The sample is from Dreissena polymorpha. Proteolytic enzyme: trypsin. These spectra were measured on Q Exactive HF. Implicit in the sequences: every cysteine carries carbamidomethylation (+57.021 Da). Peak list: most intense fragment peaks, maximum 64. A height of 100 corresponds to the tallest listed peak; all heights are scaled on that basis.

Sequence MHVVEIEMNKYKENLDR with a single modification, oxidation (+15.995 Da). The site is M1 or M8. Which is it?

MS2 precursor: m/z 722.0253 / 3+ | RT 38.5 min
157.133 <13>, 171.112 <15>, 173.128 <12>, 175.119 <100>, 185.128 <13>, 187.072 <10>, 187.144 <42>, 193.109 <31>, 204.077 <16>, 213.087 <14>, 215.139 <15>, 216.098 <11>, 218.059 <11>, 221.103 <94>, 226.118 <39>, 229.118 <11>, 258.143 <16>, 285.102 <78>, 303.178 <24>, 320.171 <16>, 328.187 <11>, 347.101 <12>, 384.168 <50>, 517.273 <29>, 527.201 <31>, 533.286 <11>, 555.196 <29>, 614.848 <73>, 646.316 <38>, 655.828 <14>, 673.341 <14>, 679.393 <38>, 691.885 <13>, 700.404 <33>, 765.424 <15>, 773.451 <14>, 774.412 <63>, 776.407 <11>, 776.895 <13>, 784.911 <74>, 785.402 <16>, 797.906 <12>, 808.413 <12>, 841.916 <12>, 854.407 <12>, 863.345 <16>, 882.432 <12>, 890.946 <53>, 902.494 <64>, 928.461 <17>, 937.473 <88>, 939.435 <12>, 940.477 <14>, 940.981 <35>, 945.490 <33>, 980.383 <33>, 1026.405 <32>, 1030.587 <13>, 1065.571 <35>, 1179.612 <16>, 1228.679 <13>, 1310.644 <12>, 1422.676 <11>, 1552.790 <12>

What is seen for b2+ at 285.102, b3+ at 384.168 and y14++ at 890.946 fits M1 and does not fit M8. The peptide is M[Oxidation]HVVEIEMNKYKENLDR, with the modification on M1.

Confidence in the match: 0.99
Annotated peaks:
175.119 → y1+
221.103 → b2-CH4SO+
285.102 → b2+
320.171 → b3-CH4SO+
328.187 → VVE internal
384.168 → b3+
517.273 → y4+
533.286 → y8++
646.316 → y5+
655.828 → y10++
774.412 → y6+
776.895 → y12++
854.407 → b7+
882.432 → y14-NH3++
890.946 → y14++
937.473 → y7+
940.477 → y15++
1065.571 → y8+
1179.612 → y9+
1310.644 → y10+
1422.676 → y11-NH3+
1552.790 → y12+